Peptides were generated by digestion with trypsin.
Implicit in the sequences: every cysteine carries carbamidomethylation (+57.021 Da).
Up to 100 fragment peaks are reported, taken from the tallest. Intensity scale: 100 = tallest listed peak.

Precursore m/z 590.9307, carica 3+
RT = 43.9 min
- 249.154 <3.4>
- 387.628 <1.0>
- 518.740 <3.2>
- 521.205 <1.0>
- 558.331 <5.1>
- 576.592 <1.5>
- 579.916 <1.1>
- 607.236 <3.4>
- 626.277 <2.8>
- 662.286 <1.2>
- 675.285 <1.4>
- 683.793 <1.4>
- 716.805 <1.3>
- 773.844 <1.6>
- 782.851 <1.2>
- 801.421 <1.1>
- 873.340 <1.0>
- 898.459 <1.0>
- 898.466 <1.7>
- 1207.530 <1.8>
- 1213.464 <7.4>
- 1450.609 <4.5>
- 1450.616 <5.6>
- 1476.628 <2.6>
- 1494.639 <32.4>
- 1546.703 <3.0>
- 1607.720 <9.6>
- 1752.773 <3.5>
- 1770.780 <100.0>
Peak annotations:
mz,ion
1770.78,precursor
1494.64,y16
1607.72,y17
1213.46,b12
558.33,y6
626.28,y13^2
1476.63,y16-H2O
898.47,y10
675.29,y14-NH3^2
683.79,y14^2
801.42,y9
Sequence: YIGADTDVPAGDIGVGGR with a calcium ion in place of two protons (+37.947 Da); the site is not settled (low)